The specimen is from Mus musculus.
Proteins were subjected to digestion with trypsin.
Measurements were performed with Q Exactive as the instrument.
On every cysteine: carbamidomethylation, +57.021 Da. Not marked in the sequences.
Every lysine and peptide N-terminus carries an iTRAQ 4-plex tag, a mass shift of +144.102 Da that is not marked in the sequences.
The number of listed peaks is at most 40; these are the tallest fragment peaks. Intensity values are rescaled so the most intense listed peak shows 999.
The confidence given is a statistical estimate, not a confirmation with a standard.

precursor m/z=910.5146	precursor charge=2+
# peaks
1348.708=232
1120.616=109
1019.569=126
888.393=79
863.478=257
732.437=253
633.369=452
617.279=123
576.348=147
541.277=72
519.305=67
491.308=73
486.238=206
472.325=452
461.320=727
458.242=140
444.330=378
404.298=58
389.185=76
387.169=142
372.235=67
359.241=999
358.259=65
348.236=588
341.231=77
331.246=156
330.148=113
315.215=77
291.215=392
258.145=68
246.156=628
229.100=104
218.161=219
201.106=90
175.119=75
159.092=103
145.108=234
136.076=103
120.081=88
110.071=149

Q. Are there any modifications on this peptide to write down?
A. No, nothing to report.

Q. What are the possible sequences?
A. {"TLLPMTGVMVGDIGK": "99%"}

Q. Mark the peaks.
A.
cleaved tag 145.108
int(PM-CO) 201.106
a1 218.161
int(PM) 229.100
b1 246.156
int(TGV) 258.145
y1 291.215
int(PMT) 330.148
a2 331.246
b2-H2O 341.231
y2 348.236
b2 359.241
int(PMTG) 387.169
int(MTGV) 389.185
a3 444.330
y3 461.320
b3 472.325
int(PMTGV) 486.238
y4 576.348
int(PMTGVM) 617.279
y5 633.369
y6 732.437
y7 863.478
y9 1019.569
y10 1120.616
y12 1348.708

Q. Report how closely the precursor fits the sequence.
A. The calculated m/z equals 910.5168; accordingly, the error equals -2.4 ppm.

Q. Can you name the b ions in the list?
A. b1, b2 and b3.

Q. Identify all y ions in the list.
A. y1, y2, y3, y4, y5, y6, y7, y9, y10 and y12.